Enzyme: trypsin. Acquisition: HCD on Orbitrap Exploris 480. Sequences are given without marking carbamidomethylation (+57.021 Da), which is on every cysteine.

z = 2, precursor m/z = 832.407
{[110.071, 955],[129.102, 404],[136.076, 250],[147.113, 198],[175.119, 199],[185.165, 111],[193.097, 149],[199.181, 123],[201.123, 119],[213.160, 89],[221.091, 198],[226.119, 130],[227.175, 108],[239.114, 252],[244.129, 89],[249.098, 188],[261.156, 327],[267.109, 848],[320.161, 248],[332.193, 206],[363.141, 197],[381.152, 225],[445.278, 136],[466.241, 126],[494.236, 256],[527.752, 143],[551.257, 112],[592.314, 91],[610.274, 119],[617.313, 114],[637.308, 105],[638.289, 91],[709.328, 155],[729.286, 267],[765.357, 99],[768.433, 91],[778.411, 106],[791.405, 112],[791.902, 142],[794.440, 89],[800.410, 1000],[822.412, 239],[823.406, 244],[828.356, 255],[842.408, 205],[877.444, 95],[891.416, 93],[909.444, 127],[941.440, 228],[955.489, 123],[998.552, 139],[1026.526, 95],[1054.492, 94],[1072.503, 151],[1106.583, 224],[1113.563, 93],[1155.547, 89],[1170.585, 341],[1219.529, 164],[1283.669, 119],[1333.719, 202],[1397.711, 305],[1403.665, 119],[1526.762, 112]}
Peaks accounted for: y(1) +K (147.113); y(2) +N (261.156); y(3) +A (332.193); y(4) +L (445.278); y(5) +M[Oxidation] (592.314); y(7) +SY (842.408); y(8) +L (955.489); y(9) +A (1026.526); y(10) +S (1113.563); y(11) +G (1170.585); y(12) +L (1283.669); y(13) +N (1397.711); y(14) +E (1526.762); b(2) +HE (267.109); b(3) +N (381.152); b(4) +L (494.236); b(5) +G (551.257); b(6) +S (638.289); b(7) +A (709.328); b(8) +L (822.412); b(9) +S (909.444); b(10) +Y (1072.503); b(11)^2+ +M[Oxidation] (610.274); b(13) +LA (1403.665); y(1)-18 (129.102); y(2)-17 (244.129); y(7)-64 (778.411); y(11)-64 (1106.583); y(13)-64 (1333.719); b(2)-18 (249.098); b(3)-18 (363.141); b(10)-18 (1054.492); b(10)-18^2+ (527.752); b(11)-64 (1155.547); a(2) (239.114); a(4) (466.241); precursor-64^2+ (800.410); precursor-18^2+ (823.406); LS internal (201.123); H immonium (110.071); Y immonium (136.076)
Ranking:
- HENLGSALSYM[Oxidation]LANK (prob. 99%)
Modifications: oxidation on M11; Molecular formula: C71H114N20O24S; Calculated mass: 1662.8036 Da; Cleavages seen: 14 of 14; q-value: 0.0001; Measured neutral mass: 1662.799 Da; Residues the ladder does not order: none